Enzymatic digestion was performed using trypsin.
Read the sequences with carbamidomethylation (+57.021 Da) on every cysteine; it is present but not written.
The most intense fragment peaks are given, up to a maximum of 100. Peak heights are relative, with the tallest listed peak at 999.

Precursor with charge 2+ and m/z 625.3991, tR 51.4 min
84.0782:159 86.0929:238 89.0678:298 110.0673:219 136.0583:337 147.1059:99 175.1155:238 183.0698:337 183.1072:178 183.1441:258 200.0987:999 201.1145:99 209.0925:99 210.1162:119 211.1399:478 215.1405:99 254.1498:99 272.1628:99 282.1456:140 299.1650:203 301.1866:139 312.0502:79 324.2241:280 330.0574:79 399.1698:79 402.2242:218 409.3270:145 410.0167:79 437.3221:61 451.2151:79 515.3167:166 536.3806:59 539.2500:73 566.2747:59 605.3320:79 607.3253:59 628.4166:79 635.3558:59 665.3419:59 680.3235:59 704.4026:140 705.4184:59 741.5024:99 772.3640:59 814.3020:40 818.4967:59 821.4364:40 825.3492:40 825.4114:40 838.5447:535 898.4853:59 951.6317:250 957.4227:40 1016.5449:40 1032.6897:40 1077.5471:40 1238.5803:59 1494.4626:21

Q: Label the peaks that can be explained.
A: y3 at 301.1866, y4 at 402.2242, y5 at 515.3167, y6 at 628.4166, y7 at 741.5024, y8 at 838.5447, y9 at 951.6317, b2 at 200.0987, b3 at 299.1650, y10-H2O at 1032.6897, b2-NH3 at 183.0698, b3-NH3 at 282.1456, int LTG-H2O at 254.1498, int LTG at 272.1628, int LPL at 324.2241, immonium K-NH3 at 84.0782

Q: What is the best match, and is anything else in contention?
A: AQVLPLILTGPK, 99%

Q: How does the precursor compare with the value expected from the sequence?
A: Against the calculated m/z of 625.3976, the error is +2.5 ppm.

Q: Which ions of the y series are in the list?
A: y3, y4, y5, y6, y7, y8 and y9.

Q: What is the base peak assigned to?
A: m/z 200.0987 is labelled b2, which refers to the first 2 residues (AQ), charge 1+.

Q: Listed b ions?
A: b2 and b3.